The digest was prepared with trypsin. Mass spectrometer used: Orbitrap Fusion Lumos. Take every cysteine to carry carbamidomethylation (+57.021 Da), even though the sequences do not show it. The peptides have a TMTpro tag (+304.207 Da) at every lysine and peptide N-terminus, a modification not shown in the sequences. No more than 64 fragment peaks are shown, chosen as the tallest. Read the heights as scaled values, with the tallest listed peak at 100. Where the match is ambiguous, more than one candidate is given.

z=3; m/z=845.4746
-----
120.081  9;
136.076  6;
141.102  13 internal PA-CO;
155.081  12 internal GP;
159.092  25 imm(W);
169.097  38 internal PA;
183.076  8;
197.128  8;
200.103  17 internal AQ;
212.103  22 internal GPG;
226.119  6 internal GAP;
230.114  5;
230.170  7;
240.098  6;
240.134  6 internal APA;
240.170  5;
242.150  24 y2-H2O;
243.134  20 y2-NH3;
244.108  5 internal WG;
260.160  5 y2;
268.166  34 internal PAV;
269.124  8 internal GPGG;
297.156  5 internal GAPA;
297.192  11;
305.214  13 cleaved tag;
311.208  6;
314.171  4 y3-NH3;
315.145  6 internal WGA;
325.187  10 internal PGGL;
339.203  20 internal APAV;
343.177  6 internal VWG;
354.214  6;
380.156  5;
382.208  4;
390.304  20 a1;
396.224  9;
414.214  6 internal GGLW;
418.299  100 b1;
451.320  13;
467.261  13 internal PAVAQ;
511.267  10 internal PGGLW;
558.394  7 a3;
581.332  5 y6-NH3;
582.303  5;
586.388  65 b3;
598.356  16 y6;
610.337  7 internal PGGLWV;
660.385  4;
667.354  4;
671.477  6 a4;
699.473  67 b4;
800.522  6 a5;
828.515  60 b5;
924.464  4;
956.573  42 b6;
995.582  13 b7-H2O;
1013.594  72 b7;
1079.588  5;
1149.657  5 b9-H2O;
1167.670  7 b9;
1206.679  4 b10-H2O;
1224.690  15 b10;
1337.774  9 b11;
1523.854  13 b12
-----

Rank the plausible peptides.
LPALEQGPGGLWVWGAPAVAQL
Reliability: firm

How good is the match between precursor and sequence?
With a calculated m/z of 845.4745, the error comes to +0.1 ppm.